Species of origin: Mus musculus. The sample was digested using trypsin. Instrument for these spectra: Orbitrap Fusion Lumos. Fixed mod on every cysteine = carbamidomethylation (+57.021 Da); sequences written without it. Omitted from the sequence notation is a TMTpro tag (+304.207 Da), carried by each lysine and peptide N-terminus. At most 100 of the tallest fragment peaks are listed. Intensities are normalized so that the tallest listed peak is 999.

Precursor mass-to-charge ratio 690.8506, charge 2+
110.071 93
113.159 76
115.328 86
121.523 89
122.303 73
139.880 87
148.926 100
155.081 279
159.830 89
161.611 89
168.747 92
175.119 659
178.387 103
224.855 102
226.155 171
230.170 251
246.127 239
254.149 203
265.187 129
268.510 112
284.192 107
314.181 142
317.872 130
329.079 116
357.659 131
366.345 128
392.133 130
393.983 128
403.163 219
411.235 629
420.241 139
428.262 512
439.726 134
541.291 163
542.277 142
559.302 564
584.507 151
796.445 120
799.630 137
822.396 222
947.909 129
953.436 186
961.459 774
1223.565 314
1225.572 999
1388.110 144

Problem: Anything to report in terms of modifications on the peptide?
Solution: No modification to report.

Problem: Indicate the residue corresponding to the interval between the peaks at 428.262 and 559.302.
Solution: The difference is 131.040, which corresponds to methionine (M), residue mass 131.040.

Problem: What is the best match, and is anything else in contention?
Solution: DCIEMPGVR 95%

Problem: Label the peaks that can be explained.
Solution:
int(PG)	155.08
y1	175.12
int(PGV)	254.15
y3-NH3	314.18
int(CIE)	403.16
y4-NH3	411.24
b1	420.24
y4	428.26
y5-NH3	542.28
y5	559.30
b4	822.40
b5	953.44
y8	961.46

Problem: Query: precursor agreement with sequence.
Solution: Error in ppm: +0.3 (calculated m/z 690.8504).

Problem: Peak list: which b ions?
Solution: b1, b4 and b5.

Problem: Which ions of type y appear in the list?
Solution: y1, y4, y5 and y8.